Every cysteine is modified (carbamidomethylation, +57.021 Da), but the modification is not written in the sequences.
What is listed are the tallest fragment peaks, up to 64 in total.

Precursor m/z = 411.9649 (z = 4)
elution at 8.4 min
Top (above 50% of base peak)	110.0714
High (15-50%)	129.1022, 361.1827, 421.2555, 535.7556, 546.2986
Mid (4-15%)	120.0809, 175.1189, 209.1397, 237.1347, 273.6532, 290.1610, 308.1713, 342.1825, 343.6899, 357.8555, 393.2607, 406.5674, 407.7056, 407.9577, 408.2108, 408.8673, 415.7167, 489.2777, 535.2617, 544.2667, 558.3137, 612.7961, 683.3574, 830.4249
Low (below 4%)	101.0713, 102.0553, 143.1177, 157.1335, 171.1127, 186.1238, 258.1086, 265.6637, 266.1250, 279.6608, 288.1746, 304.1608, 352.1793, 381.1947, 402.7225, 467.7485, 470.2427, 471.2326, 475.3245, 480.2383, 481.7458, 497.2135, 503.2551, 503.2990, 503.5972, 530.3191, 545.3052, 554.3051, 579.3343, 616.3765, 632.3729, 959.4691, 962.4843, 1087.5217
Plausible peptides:
  HVALHQEFHGKGER | 0.99
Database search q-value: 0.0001; Protein: Protein FMC1 homolog (FMC1, Q96HJ9)
Identified fragments: 110.0714 (immonium H), 546.2986 (y5), 361.1827 (y3), 421.2555 (b4), 535.7556 (y9-17^2), 209.1397 (a2), 408.2108 (b7^2), 308.1713 (b3), 175.1189 (y1), 237.1347 (b2), 535.2617 (y9-18^2), 342.1825 (y6^2), 408.8673 (y10^3), 489.2777 (y4), 290.1610 (b3-18), 683.3574 (y6), 120.0809 (immonium F), 612.7961 (y10^2), 544.2667 (y9^2), 830.4249 (y7), 407.7056 (precursor-17^4), 343.6899 (b6^2), 393.2607 (a4), 415.7167 (y7^2), 407.9577 (precursor-17^4 iso1), 273.6532 (y5^2), 558.3137 (b5), 279.6608 (b5^2), 481.7458 (b8^2), 101.0713 (immonium Q), 470.2427 (y12^3), 471.2326 (y8-18^2), 480.2383 (y8^2), 959.4691 (y8), 186.1238 (int(GK)), 258.1086 (int(QE)), 171.1127 (int(VA)), 304.1608 (y2), 962.4843 (b8), 530.3191 (a5), 266.1250 (int(HQ)), 102.0553 (immonium E), 1087.5217 (y9), 143.1177 (int(VA-28))

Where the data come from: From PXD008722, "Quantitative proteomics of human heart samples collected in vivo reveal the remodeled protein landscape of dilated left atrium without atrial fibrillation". Organism(s): Homo sapiens. Sample conditions: material: right atrium biopsy; clinical group: mitral valve regurgitation; fraction: 6. The digesting enzyme was trypsin. Instrument: Q Exactive, HCD.